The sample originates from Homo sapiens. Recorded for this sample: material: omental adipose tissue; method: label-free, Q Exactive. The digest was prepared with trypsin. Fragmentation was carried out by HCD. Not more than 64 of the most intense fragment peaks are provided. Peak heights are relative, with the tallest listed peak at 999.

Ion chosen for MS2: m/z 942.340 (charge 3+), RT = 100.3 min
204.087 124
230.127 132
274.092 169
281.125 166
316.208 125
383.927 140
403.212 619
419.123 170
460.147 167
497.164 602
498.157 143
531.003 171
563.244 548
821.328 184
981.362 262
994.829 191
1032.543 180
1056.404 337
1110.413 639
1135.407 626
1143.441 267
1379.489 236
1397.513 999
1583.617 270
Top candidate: (+43.01)-M(+15.99)DAC(+57.02)C(+57.02)C(+57.02)SVGAAWGTEEC(+57.02)EEC(+57.02)PMR
How sure: good
Modified residues: carbamylation on the N-terminus, oxidation on M1, carbamidomethylation on C4, carbamidomethylation on C5, carbamidomethylation on C6, carbamidomethylation on C17 and carbamidomethylation on C20; Elemental formula: C107H165N33O43S7; Cleavages seen: 6 of 22; Protein match: Fibrillin-1 (FBN1, P35555); Residues: 977-999; Protein's organism: Homo sapiens; Residues the ladder does not order: M1-W12, G13-E15, P21-R23
Fragment matches:
204.087 124 unknown
230.127 132 unknown
274.092 169 unknown
281.125 166 unknown
316.208 125 unknown
383.927 140 unknown
403.212 619 y3
419.123 170 EEC(+57.02) internal
460.147 167 unknown
497.164 602 unknown
498.157 143 unknown
531.003 171 unknown
563.244 548 y4
821.328 184 y6
981.362 262 y7
994.829 191 unknown
1032.543 180 unknown
1056.404 337 y18-NH3++
1110.413 639 y8
1135.407 626 unknown
1143.441 267 unknown
1379.489 236 unknown
1397.513 999 y11
1583.617 270 unknown